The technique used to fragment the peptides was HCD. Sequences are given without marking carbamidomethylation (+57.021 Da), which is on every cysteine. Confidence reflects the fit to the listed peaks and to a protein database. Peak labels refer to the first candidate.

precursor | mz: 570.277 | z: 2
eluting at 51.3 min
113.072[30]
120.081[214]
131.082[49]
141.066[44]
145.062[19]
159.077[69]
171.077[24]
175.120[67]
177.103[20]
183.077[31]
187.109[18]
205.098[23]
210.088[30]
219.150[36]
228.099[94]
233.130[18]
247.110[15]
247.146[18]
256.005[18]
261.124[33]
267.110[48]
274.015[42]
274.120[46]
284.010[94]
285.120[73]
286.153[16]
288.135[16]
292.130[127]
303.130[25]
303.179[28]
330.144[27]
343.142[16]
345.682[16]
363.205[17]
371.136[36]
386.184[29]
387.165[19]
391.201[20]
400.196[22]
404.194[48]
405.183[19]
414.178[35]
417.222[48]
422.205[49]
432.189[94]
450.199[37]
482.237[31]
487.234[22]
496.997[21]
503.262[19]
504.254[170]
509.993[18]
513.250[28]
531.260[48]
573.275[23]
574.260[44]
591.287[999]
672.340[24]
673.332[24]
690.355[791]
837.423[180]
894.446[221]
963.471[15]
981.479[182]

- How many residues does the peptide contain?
  The peptide is 11 residues long.

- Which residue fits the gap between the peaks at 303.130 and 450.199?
  gap=147.069; residue=phenylalanine (F); residue mass=147.068

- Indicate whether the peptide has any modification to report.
  No modification to report.

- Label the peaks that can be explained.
  - y_5, 591.29
- y_6, 690.36
- y_8, 894.45
- Imm-F, 120.08
- y_9, 981.48
- y_7, 837.42
- y_4, 504.25
- int(SGF), 292.13
- b_5-H2O, 432.19
- b_3-H2O, 228.10
- b_4-H2O, 285.12
- b_2, 159.08
- y_1, 175.12
- a_5, 422.21
- a_2, 131.08
- b_6-H2O, 531.26
- y_3, 417.22
- int(SGF-H2O), 274.12
- b_2-H2O, 141.07
- y_5-NH3, 574.26
- b_5, 450.20
- int(FV-CO), 219.15
- y_9-H2O++, 482.24
- y_2, 303.18
- int(SNQ), 330.14
- b_4, 303.13
- y_6-H2O, 672.34
- y_6-NH3, 673.33
- int(GF), 205.10
- y_5-H2O, 573.28
- y_3-NH3, 400.20
- int(GF-CO), 177.10
- int(SGFV), 391.20
- int(SG), 145.06
- int(VS), 187.11
- int(FV), 247.15
- y_2-NH3, 286.15
- y_6++, 345.68
- y_9-H2O, 963.47

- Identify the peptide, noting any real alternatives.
  GTSGFVSSNQR
Certainty: confident

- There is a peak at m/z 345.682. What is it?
  Identity of m/z 345.682: y_6++ - the last 6 residues (VSSNQR), charge 2+.

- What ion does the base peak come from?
  The peak at m/z 591.287 is the ion y_5, which here means the last 5 residues (SSNQR), charge 1+.